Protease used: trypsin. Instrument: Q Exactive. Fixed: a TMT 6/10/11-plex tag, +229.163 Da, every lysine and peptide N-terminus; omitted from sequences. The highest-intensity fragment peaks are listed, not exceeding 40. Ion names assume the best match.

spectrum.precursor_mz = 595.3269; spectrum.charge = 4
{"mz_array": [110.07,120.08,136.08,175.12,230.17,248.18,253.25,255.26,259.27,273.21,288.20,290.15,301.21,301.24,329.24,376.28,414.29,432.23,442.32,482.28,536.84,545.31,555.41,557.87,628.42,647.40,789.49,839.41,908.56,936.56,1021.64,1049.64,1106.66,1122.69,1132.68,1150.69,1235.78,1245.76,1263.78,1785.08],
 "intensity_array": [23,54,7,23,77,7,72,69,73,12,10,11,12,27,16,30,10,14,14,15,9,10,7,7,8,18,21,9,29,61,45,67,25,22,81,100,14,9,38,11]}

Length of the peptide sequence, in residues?
It has 16 residues.

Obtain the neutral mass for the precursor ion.
It is 2377.278 Da, since (m/z − 1.00728) × 4 gives that value.

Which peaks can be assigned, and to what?
y1 = 175.12; y2 = 288.20; y4 = 482.28; y7 = 839.41; b2 = 432.23; b3 = 789.49; b4 = 936.56; b5 = 1049.64; b6 = 1150.69; b7 = 1263.78; b6-H2O = 1132.68; b7-H2O = 1245.76; a4 = 908.56; a5 = 1021.64; a6 = 1122.69; a7 = 1235.78; H immonium = 110.07; F immonium = 120.08; cleaved tag = 230.17

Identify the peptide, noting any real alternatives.
1) SN[Deamidated]KFLTLFENENGHIR, 98%

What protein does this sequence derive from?
Convicilin (CVCA, P13915, Pisum sativum), residues 159 to 174; the same sequence is also encoded elsewhere (other genes: 5).

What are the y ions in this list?
y1, y2, y4 and y7.

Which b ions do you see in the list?
b2, b3, b4, b5, b6 and b7.

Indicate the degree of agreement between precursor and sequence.
Referenced to the computed m/z of 595.3272, the error is -0.5 ppm.